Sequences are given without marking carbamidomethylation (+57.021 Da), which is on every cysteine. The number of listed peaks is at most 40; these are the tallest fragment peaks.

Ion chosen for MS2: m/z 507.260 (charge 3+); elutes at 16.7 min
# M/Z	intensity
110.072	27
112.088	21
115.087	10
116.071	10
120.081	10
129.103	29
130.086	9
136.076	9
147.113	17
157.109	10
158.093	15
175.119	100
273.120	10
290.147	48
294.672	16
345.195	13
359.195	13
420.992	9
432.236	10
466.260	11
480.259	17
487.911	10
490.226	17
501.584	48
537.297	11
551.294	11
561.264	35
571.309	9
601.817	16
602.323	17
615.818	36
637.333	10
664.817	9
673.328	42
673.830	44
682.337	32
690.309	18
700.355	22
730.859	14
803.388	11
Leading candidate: RFQRELEAAEDR
Chance of being right: 0.99
Mods: none
Formula: C63H102N22O22
Calculated mass: 1518.7539 Da
Intensity explained: 73%
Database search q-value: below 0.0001
Precursor neutral mass: 1518.758 Da
Annotated peaks: 112.088: immonium R-NH3, 120.081: immonium F, 157.109: y(1)-H2O, 158.093: y(1)-NH3, 175.119: y(1), 273.120: y(2)-NH3, 290.147: y(2), 294.672: b(4)^2, 359.195: b(5)^2, 432.236: b(3), 480.259: b(7)^2, 490.226: y(4), 501.584: p-NH3^3, 551.294: b(9)^2, 561.264: y(5), 571.309: b(4)-NH3, 615.818: b(10)^2, 664.817: b(11)-NH3^2, 673.328: b(11)^2, 673.830: y(11)-NH3^2, 682.337: y(11)^2, 690.309: y(6), 700.355: b(5)-NH3, 803.388: y(7)

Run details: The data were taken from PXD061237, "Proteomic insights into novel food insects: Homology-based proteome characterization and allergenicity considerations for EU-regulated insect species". Experimental condition: material: dried whole insect powder. Proteins were digested with trypsin. Measurements were performed with Q Exactive HF as the instrument.